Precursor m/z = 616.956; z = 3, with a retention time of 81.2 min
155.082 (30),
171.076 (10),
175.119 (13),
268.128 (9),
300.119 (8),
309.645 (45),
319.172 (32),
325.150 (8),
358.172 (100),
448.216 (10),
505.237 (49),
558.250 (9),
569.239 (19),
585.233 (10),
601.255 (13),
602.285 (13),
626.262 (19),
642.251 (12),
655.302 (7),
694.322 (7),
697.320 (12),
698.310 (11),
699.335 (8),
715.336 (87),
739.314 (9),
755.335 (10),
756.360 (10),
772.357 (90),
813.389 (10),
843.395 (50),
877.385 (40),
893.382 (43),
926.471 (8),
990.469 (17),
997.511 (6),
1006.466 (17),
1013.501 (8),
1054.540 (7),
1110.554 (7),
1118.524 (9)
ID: GPP(ox)GPM(ox)GPP(ox)GLAGPP(ox)GESGR
Confidence: very weak
Not ruled out: GPP(ox)GPM(ox)GP(ox)PGLAGPP(ox)GESGR (very weak); GPP(ox)GP(ox)MGPP(ox)GLAGPP(ox)GESGR (very weak); GPP(ox)GPM(ox)GPP(ox)GLAGP(ox)PGESGR (very weak)
Localization is not certain.
Precursor neutral mass: 1847.846 Da
Interpreted peaks for the first candidate:
155.082 (30) "b2",
171.076 (10) "internal P(ox)G",
175.119 (13) "y1",
268.128 (9) "b3",
300.119 (8) "internal P(ox)GE",
309.645 (45) "y6^2",
319.172 (32) "y3",
325.150 (8) "b4",
358.172 (100) "y7^2",
448.216 (10) "y4",
505.237 (49) "y5",
558.250 (9) "unassigned",
569.239 (19) "b6",
585.233 (10) "unassigned",
601.255 (13) "y6-NH3",
602.285 (13) "unassigned",
626.262 (19) "b7",
642.251 (12) "unassigned",
655.302 (7) "unassigned",
694.322 (7) "unassigned",
697.320 (12) "y7-H2O",
698.310 (11) "y7-NH3",
699.335 (8) "unassigned",
715.336 (87) "y7",
739.314 (9) "unassigned",
755.335 (10) "y8-NH3",
756.360 (10) "unassigned",
772.357 (90) "y8",
813.389 (10) "unassigned",
843.395 (50) "y9",
877.385 (40) "unassigned",
893.382 (43) "b10",
926.471 (8) "unassigned",
990.469 (17) "unassigned",
997.511 (6) "unassigned",
1006.466 (17) "b11",
1013.501 (8) "y11",
1054.540 (7) "unassigned",
1110.554 (7) "unassigned",
1118.524 (9) "unassigned"

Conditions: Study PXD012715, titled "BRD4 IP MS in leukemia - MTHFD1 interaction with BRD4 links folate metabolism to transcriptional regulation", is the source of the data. The sample is from Homo sapiens. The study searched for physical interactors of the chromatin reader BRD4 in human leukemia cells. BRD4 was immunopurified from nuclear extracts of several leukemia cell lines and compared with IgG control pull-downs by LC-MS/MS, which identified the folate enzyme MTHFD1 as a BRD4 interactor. The sample: material: nuclear extract of leukemia cells; treatment: IgG control pull-down; extract: BRD4 immunopurification, on-bead digest. Protease for the digest: trypsin. Instrument: Q Exactive; fragmentation: HCD.